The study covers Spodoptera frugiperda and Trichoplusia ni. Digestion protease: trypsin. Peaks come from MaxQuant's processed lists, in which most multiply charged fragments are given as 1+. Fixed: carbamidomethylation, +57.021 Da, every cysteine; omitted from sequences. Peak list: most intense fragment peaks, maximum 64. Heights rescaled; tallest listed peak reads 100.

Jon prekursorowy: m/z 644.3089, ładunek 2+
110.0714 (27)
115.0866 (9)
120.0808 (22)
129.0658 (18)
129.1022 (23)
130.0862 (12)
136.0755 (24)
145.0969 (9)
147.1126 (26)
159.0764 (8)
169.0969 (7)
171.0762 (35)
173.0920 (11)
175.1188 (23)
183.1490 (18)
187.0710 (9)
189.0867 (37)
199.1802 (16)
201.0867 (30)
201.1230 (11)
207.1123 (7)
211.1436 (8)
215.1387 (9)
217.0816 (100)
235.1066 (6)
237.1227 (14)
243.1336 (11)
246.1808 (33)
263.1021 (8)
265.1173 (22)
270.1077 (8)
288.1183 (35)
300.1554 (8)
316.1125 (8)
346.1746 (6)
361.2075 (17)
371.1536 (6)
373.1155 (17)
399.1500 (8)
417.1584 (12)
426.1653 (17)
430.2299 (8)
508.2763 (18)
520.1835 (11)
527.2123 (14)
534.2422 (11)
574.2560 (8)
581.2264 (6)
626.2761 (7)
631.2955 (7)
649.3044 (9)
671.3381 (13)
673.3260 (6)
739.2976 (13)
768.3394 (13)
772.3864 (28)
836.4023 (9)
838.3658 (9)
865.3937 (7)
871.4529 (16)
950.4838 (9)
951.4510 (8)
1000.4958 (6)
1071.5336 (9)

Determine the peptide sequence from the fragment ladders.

The precursor's neutral mass is 1286.603 Da, given m/z 644.3089 and charge 2+.

y ladder, read from the C-terminal end, beginning with water plus a proton (19.018):
y1 147.1126: +128.0948 = K
y2 246.1808: +99.0682 = V
y3 361.2075: +115.0267 = D
y4 508.2763: +147.0688 = F
y5 671.3381: +163.0618 = Y
y6 772.3864: +101.0483 = T
y7 871.4529: +99.0665 = V
y8 1000.4958: +129.0429 = E
y9 1071.5336: +71.0378 = A
Going from the last y ion to the whole peptide (MH+): 216.08 = a gap that could be D + T, or E + S

b series | from N-terminus | start H+ (1.007):
b2 217.0816: +216.0743 = a gap that could be D + T, or E + S
b3 288.1183: +71.0367 = A
b4 417.1584: +129.0401 = E

What the steps support is [gap 216.0743]AEVTYFDVK; they leave the rest open.

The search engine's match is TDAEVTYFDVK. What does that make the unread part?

216.0743 Da is TD, whose residues add up to 216.075.
Whole peptide: calculated 1286.603 Da, measured 1286.603.

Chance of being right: 99%
Peak assignments: b(2) at 217.0816 | a(2) at 189.0867 | b(3) at 288.1183 | y(2) at 246.1808 | internal-AE at 201.0867 | y(6) at 772.3864 | y(1) at 147.1126 | Imm-Y at 136.0755 | y(1)-H2O at 129.1022 | Imm-F at 120.0808 | internal-TY at 265.1173 | y(4) at 508.2763 | internal-YFD at 426.1653 | y(3) at 361.2075 | y(7) at 871.4529 | internal-TY-CO at 237.1227 | internal-TYFD at 527.2123 | y(5) at 671.3381 | y(1)-NH3 at 130.0862 | b(4) at 417.1584 | internal-VT at 201.1230 | internal-AE-CO at 173.0920 | internal-DA at 187.0710 | y(9) at 1071.5336 | internal-DAE at 316.1125 | internal-DA-CO at 159.0764 | b(3)-H2O at 270.1077 | b(4)-H2O at 399.1500 | internal-FD at 263.1021 | internal-AEV at 300.1554 | y(8) at 1000.4958 | internal-FD-CO at 235.1066